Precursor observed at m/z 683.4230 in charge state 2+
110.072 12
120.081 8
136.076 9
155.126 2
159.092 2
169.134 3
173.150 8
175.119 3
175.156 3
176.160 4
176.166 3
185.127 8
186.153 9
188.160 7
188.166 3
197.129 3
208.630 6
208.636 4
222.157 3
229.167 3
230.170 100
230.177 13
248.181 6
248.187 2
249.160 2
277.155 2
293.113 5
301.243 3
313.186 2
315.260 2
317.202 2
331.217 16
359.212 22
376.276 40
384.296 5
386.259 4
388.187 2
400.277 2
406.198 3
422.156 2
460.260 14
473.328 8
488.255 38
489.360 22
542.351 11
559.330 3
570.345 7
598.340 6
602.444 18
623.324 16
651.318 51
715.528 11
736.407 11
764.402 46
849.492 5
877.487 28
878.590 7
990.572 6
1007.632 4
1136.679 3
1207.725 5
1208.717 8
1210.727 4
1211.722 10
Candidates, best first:
1) [TMT6plex]-EEYLLLK[TMT6plex] | almost certain, 99%
Mods: a TMT 6/10/11-plex tag on the N-terminus and a TMT 6/10/11-plex tag on K7
Mass error: -0.5 ppm
Intensity explained: 70%
Backbone bonds with an ion: 6 of 6
From protein: Ras GTPase-activating-like protein IQGAP2 (IQGAP2, Q13576)
Taxon: Homo sapiens
Residues whose order the peaks leave open: none
Peak identities: 230.17 is tag ion, 651.32 is b3, 764.40 is b4, 376.28 is y1, 488.26 is b2, 877.49 is b5, 489.36 is y2, 359.21 is b1, 602.44 is y3, 331.22 is a1, 623.32 is a3, 460.26 is a2, 715.53 is y4, 736.41 is a4, 136.08 is immonium Y, 878.59 is y5, 990.57 is b6, 293.11 is internal EY, 849.49 is a5, 1007.63 is y6, 406.20 is internal EYL, 277.16 is internal YL, 249.16 is internal YL-CO, 388.19 is internal EYL-H2O

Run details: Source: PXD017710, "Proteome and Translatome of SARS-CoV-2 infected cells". The sample was prepared from Homo sapiens. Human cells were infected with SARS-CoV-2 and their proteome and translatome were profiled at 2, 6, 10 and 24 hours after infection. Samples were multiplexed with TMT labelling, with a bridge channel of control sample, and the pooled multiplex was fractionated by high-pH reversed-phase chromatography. The sample: run type: fraction series; material: cells; fraction: 4. The sample was digested using trypsin. Spectra were recorded on Q Exactive HF using HCD fragmentation.